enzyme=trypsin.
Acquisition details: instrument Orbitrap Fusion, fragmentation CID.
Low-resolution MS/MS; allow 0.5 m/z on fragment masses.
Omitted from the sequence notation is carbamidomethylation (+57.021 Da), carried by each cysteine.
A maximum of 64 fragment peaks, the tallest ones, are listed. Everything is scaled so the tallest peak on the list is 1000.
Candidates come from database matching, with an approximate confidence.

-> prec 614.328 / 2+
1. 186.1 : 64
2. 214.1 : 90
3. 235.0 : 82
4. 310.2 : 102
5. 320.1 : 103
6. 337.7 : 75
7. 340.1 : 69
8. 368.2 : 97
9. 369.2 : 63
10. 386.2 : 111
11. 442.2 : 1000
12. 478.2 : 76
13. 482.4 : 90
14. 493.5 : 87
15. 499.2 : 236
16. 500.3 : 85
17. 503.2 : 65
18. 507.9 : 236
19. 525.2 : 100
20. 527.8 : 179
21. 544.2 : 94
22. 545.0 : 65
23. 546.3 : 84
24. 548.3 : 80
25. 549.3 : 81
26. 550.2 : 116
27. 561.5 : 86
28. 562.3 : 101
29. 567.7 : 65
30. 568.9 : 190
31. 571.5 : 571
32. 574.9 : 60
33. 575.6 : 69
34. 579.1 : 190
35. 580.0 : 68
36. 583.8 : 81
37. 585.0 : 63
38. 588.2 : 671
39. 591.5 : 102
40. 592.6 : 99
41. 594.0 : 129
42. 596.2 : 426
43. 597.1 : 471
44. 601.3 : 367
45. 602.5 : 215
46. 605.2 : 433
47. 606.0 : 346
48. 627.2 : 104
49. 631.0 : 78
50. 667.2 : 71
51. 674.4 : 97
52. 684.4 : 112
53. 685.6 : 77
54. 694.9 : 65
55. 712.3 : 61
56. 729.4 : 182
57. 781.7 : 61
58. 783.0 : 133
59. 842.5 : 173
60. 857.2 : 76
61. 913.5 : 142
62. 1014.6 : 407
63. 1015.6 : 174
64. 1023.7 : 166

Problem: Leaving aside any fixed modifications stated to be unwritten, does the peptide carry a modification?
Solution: Negative.

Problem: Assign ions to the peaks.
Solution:
544.2	y5
601.3	y6
729.4	y7
842.5	y8
913.5	y9
1014.6	y10
507.9	y10++
214.1	b2
386.2	b4
499.2	b5
684.4	b7
1023.7	b11
368.2	b4-H2O
667.2	b7-NH3
186.1	a2
605.2	precursor-H2O++
500.3	b5 iso1
1015.6	y10 iso1

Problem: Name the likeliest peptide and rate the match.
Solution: NVTAIQGPGGKW 99%

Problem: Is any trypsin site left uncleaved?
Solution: 1 missed, following K11.

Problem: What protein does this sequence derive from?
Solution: Isocitrate dehydrogenase [NAD] subunit alpha, mitochondrial (IDH3A, P50213), residues 67 to 78.

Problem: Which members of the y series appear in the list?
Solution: y5, y6, y7, y8, y9 and y10.